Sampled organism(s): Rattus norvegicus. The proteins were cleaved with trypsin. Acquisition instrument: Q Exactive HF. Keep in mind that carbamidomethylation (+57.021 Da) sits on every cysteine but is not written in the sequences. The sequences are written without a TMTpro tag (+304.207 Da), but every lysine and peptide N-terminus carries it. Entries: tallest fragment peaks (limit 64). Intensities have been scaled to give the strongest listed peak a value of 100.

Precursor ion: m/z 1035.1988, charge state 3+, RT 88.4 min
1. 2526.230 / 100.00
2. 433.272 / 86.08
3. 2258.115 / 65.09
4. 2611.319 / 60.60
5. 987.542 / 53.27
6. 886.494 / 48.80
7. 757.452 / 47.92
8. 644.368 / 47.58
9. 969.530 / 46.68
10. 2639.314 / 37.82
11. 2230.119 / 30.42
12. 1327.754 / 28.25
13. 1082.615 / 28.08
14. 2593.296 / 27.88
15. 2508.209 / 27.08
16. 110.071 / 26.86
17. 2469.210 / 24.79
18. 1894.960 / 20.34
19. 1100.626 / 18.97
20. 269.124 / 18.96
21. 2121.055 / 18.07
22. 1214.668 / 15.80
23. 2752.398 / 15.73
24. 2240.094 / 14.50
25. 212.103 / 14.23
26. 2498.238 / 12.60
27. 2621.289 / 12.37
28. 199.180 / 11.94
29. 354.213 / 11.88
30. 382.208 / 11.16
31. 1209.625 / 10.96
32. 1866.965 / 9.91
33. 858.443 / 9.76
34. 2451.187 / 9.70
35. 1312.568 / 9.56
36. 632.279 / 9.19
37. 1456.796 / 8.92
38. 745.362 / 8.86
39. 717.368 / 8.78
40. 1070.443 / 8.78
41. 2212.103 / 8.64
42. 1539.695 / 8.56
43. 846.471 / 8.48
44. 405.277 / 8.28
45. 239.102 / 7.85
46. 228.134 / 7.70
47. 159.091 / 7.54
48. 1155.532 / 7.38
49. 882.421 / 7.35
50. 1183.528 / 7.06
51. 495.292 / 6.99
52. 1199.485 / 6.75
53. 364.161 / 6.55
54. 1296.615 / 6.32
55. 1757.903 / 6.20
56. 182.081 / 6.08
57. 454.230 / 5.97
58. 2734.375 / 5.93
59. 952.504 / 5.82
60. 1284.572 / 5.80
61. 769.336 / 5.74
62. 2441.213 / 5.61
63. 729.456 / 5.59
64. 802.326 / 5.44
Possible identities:
* QPNLETINLEWDHPEHPNGILIGY - very strong
PTMs: only the fixed ones
Calculated monoisotopic mass: 3102.5735 Da
Error: +0.3 ppm
Explained intensity: 86%
Backbone bonds with an ion: 19 of 23
Precursor neutral mass: 3102.575 Da
Peptide ends: one end was not made by the enzyme
Residues the ladder does not order: P2-N3, W11-D12, P14-E15, P17-N18
Fragment matches:
m/z 2526.230: b19
m/z 433.272: b1
m/z 2258.115: b16
m/z 2611.319: a20
m/z 987.542: b6
m/z 886.494: b5
m/z 757.452: b4
m/z 644.368: b3
m/z 969.530: b6-H2O
m/z 2639.314: b20
m/z 2230.119: a16
m/z 1327.754: b9
m/z 1082.615: b7-H2O
m/z 2508.209: b19-H2O
m/z 110.071: H immonium
m/z 2469.210: b18
m/z 1894.960: b13
m/z 1100.626: b7
m/z 269.124: internal PNG
m/z 2121.055: b15
m/z 1214.668: b8
m/z 2752.398: b21
m/z 2240.094: b16-H2O
m/z 212.103: internal PN
m/z 2498.238: a19
m/z 2621.289: b20-H2O
m/z 382.208: internal PNGI
m/z 1209.625: y11
m/z 1866.965: a13
m/z 2451.187: b18-H2O
m/z 632.279: internal PEHPNG
m/z 1456.796: b10
m/z 846.471: y8
m/z 405.277: a1
m/z 239.102: y2
m/z 228.134: internal NL
m/z 159.091: W immonium
m/z 495.292: internal PNGIL
m/z 364.161: internal HPE
m/z 1757.903: b12
m/z 182.081: y1
m/z 454.230: internal PNLE
m/z 2734.375: b21-H2O
m/z 2441.213: a18
m/z 729.456: a4